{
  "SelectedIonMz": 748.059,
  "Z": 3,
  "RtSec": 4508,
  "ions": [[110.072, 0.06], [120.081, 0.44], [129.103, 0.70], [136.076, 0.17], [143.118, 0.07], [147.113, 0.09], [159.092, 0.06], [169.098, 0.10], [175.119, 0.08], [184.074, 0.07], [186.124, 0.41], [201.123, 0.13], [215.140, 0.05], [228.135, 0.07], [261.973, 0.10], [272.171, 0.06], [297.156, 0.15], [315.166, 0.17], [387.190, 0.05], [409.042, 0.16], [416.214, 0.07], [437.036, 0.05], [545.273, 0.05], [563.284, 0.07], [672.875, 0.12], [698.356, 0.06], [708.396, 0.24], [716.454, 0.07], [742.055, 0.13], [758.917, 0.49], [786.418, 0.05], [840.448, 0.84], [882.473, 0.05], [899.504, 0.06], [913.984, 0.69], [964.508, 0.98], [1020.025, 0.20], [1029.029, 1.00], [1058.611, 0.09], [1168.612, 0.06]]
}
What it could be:
1. GKETFYTAAQFVLATGERPR (0.99)
Mods: none
Molecular formula: C101H156N28O30
Bond coverage: 11 of 19
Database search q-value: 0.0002
Taxon: Danio rerio
Peak labels: y1 +R (175.119), y2 +P (272.171), y7 (786.418), y8 +L (899.504), y12^2 (672.875), y13^2 +A (708.396), y14^2 +T (758.917), y15^2 +Y (840.448), y16^2 +F (913.984), y17^2 +T (964.508), y18^2 +E (1029.029), b2 +GK (186.124), b3 +E (315.166), b4 +T (416.214), b5 +F (563.284), y6-17 (698.356), y8-17 (882.473), y18-18^2 (1020.025), b2-17 (169.098), b3-18 (297.156), b5-18 (545.273), precursor-18^3 (742.055), F immonium (120.081), Y immonium (136.076)

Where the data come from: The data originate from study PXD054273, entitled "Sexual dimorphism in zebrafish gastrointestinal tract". The sample comes from Danio rerio. Sample conditions: material: gastrointestinal tract. Digested with trypsin. Acquired on Q Exactive HF with HCD.